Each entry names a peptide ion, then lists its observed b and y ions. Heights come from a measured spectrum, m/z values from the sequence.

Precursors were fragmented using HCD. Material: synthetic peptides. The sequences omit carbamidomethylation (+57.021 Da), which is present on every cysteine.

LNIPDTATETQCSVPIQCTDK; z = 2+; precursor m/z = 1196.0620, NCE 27
228.1343	33 [b2]
341.2183	5 [b3]
523.2181	15 [y4]
651.2767	16 [y5]
725.3828	5 [b7]
861.4135	100 [y7]
960.4819	9 [y8]
1025.9564	68 [y18²⁺]
1047.5139	7 [y9]
1056.5208	4 [b10]
1082.4984	10 [y19²⁺]
1207.5446	14 [y10]
1335.6031	8 [y11]
1436.6509	17 [y12]
1530.7104	8 [b14]
1565.6934	8 [y13]
1666.7411	13 [y14]
1737.7782	5 [y15]
1740.8473	4 [b16]

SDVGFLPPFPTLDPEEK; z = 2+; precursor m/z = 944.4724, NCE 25
276.1554	1 [y2]
359.1561	3 [b4]
502.2508	6 [y4]
506.2245	16 [b5]
617.2777	2 [y5]
619.3086	29 [b6]
635.3217	41 [y11²⁺]
691.8638	4 [y12²⁺]
716.3614	2 [b7]
928.4622	7 [y8]
960.4825	2 [b9]
1075.5306	1 [y9]
1172.5834	6 [y10]
1269.6361	100 [y11]
1382.7202	8 [y12]

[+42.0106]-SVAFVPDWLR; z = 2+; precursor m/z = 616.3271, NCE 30
175.1190	4 [y1]
229.1183	24 [b2]
288.2030	2 [y2]
300.1554	89 [b3]
343.6847	5 [y5²⁺]
393.2189	1 [y6²⁺]
447.2238	30 [b4]
474.2823	16 [y3]
546.2922	2 [b5]
589.3093	2 [y4]
686.3621	100 [y5]
785.4304	36 [y6]
932.4988	49 [y7]
1003.5359	17 [y8]

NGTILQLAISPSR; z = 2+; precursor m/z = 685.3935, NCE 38
172.0717	19 [b2]
175.1190	22 [y1]
262.1510	1 [y2]
273.1194	40 [b3]
359.2037	28 [y3]
386.2034	12 [b4]
436.2534	5 [y8²⁺]
446.2358	62 [y4]
499.2875	2 [b5]
559.3198	39 [y5]
627.3461	1 [b6]
630.3569	85 [y6]
743.4410	73 [y7]
871.4996	88 [y8]
984.5837	100 [y9]
1097.6677	34 [y10]
1198.7155	2 [y11]

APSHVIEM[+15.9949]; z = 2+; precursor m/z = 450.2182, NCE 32
166.0532	100 [y1]
169.0972	9 [b2]
256.1292	1 [b3]
295.0958	15 [y2]
367.6952	2 [b7²⁺]
393.1881	20 [b4]
408.1799	4 [y3]
414.6996	7 [y7²⁺]
492.2565	44 [b5]
605.3406	21 [b6]
644.3073	1 [y5]
731.3392	6 [y6]
734.3832	15 [b7]
828.3920	5 [y7]

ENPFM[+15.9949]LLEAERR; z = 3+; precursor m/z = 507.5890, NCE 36
166.1137	24 [y2²⁺]
175.1190	88 [y1]
244.0928	24 [b2]
266.1535	44 [y4²⁺]
330.6748	12 [y5²⁺]
331.2201	60 [y2]
387.2169	28 [y6²⁺]
443.7589	76 [y7²⁺]
517.2766	88 [y8²⁺]
531.2997	20 [y4]
590.8108	100 [y9²⁺]
639.3372	76 [y10²⁺]
660.3423	16 [y5]
773.4265	12 [y6]
886.5105	12 [y7]

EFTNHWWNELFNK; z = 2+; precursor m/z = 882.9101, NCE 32
147.1128	35 [y1]
261.1557	100 [y2]
277.1183	14 [b2]
378.1660	4 [b3]
408.2242	59 [y3]
492.2089	5 [b4]
521.3082	26 [y4]
558.2383	5 [b8²⁺]
622.7596	11 [b9²⁺]
629.2678	39 [b5]
637.3093	12 [y9²⁺]
650.3508	8 [y5]
679.3016	2 [b10²⁺]
694.3307	5 [y10²⁺]
744.8546	7 [y11²⁺]
764.3937	18 [y6]
815.3471	35 [b6]
818.3888	5 [y12²⁺]
950.4730	30 [y7]
1001.4265	15 [b7]
1115.4694	13 [b8]
1136.5524	28 [y8]
1244.5120	32 [b9]
1273.6113	9 [y9]
1357.5961	20 [b10]
1387.6542	3 [y10]
1504.6644	5 [b11]
1618.7074	2 [b12]

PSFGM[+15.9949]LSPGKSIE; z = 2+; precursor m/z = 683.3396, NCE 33
148.0604	25 [y1]
185.0921	39 [b2]
261.1445	19 [y2]
332.1605	9 [b3]
348.1765	3 [y3]
389.1819	11 [b4]
476.2715	11 [y4]
509.7549	2 [b10²⁺]
533.2930	9 [y5]
536.2173	20 [b5]
553.2710	37 [b11²⁺]
609.8130	9 [b12²⁺]
630.3457	100 [y6]
649.3014	18 [b6]
717.3777	37 [y7]
736.3334	37 [b7]
830.4618	11 [y8]
833.3862	2 [b8]
890.4077	8 [b9]
977.4972	4 [y9]
1018.5026	9 [b10]
1034.5187	16 [y10]
1105.5347	6 [b11]
1181.5870	10 [y11]
1268.6191	8 [y12]

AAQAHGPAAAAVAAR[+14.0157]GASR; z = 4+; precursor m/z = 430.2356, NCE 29
143.0815	19 [b2]
175.1190	5 [y1]
271.1401	3 [b3]
316.1854	3 [y6²⁺]
317.1588	1 [b7²⁺]
351.7039	27 [y7²⁺]
352.6774	5 [b8²⁺]
388.1959	4 [b9²⁺]
390.2096	5 [y4]
394.8949	3 [y13³⁺]
401.2381	45 [y8²⁺]
436.7567	66 [y9²⁺]
459.5884	51 [y15³⁺]
472.2752	66 [y10²⁺]
479.2361	4 [b5]
483.2674	15 [y16³⁺]
507.7938	36 [y11²⁺]
525.9536	9 [y17³⁺]
536.2576	8 [b6]
543.3123	19 [y12²⁺]
549.6326	34 [y18³⁺]
591.8387	50 [y13²⁺]
620.3495	100 [y14²⁺]
633.3104	8 [b7]
688.8789	24 [y15²⁺]
704.3475	17 [b8]
724.3975	6 [y16²⁺]
775.3846	15 [b9]
846.4217	5 [b10]
917.4588	3 [b11]

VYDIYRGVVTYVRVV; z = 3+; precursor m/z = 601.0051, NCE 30
118.0863	2 [y1]
263.1390	8 [b2]
373.2558	2 [y3]
378.1660	5 [b3]
472.3242	5 [y4]
574.3510	2 [y10²⁺]
635.3875	7 [y5]
655.8826	11 [y11²⁺]
712.4246	16 [y12²⁺]
736.4352	11 [y6]
769.9381	100 [y13²⁺]
835.5036	5 [y7]
842.4645	2 [b14²⁺]
851.4698	44 [y14²⁺]
867.4359	3 [b7]
966.5043	4 [b8]
1065.5728	2 [b9]

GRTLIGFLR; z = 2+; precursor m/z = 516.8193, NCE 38
175.1190	100 [y1]
214.1299	22 [b2]
271.1765	28 [b5²⁺]
288.2030	7 [y2]
299.6872	2 [b6²⁺]
315.1775	6 [b3]
428.2616	8 [b4]
435.2714	6 [y3]
488.3085	5 [y8²⁺]
492.2929	82 [y4]
541.3456	13 [b5]
598.3671	56 [b6]
605.3770	76 [y5]
718.4610	59 [y6]
745.4355	77 [b7]
819.5087	71 [y7]
858.5196	19 [b8]

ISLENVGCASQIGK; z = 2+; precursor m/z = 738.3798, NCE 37
147.1128	14 [y1]
201.1234	88 [b2]
204.1343	76 [y2]
314.2074	7 [b3]
317.2183	55 [y3]
443.2500	10 [b4]
445.2769	19 [y4]
460.2369	1 [y9²⁺]
532.3090	42 [y5]
557.2930	5 [b5]
603.3461	26 [y6]
763.3767	17 [y7]
820.3982	100 [y8]
919.4666	21 [y9]
1033.5095	23 [y10]
1162.5521	11 [y11]
1275.6361	3 [y12]
1362.6682	4 [y13]